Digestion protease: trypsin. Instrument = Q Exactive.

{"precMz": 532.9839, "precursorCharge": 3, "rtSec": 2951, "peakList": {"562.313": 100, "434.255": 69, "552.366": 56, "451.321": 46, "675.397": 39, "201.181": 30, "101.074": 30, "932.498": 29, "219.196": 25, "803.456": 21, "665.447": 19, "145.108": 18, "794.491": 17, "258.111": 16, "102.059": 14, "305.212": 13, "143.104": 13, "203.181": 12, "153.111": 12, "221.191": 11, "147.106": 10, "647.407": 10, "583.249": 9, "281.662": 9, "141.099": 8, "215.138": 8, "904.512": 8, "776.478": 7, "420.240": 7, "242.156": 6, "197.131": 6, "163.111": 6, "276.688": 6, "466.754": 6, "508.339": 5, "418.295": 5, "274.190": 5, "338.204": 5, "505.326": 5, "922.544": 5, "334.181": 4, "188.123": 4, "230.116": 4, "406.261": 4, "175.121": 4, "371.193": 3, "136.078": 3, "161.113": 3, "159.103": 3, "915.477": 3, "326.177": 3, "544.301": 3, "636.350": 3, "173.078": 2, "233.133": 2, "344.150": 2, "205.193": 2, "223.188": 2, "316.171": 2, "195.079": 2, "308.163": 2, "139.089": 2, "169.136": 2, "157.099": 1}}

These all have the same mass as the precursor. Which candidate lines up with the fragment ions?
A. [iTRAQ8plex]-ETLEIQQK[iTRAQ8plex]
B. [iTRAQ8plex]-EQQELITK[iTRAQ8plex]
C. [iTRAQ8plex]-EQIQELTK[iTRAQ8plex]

Candidate C, [iTRAQ8plex]-EQIQELTK[iTRAQ8plex].

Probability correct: 99%
Interpreted peaks: internal LT 215.138; y(2)++ 276.688; intact tag 305.212; internal IQE 371.193; a(1) 406.261; b(1) 434.255; y(1) 451.321; b(2)-H2O 544.301; y(2) 552.366; b(2) 562.313; a(3) 647.407; y(3) 665.447; b(3) 675.397; y(4)-H2O 776.478; y(4) 794.491; b(4) 803.456; b(5)-NH3 915.477; y(5) 922.544; b(5) 932.498